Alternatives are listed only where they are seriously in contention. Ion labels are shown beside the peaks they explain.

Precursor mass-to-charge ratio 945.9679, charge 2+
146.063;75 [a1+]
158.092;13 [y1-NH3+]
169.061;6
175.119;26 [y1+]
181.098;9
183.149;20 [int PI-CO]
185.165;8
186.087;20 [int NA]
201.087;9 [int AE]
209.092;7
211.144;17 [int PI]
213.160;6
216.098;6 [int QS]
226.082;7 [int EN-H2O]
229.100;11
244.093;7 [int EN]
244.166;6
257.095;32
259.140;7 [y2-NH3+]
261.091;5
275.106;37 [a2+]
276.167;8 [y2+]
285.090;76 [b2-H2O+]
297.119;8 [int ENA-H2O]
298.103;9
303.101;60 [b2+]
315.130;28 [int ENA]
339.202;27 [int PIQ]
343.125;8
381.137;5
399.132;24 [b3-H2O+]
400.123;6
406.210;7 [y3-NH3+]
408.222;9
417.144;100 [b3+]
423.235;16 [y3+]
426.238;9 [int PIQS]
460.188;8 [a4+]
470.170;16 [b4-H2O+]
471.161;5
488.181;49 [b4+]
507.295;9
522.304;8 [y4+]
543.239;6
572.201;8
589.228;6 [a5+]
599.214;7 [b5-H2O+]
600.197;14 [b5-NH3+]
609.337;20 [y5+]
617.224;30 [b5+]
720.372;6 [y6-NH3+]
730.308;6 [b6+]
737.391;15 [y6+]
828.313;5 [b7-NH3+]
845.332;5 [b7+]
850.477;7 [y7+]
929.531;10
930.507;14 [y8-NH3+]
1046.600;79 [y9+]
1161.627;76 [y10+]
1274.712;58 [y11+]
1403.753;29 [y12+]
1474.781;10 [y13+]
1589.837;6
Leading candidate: [Acetyl]-MENAELDVPIQSVFTR
Match confidence: 0.99
Modifications: acetylation on the N-terminus; Chemical formula: C82H131N21O28S; Theoretical neutral mass: 1889.9193 Da; Mass error: +1.0 ppm; Intensity explained: 86%; Bonds covered: 13 of 15; Source protein: Thrombospondin-1 (THBS1, P07996); Observed mass: 1889.921 Da; Stretches of unproven order: M1-E2, V8-P9

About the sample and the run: The origin of the sample is Homo sapiens. Experimental condition: health: Merkel cell carcinoma; material: extracellular vesicles (exosomes) from cell culture; strain: MCC13. Proteins were cut into peptides with trypsin. The spectra were recorded with HCD fragmentation.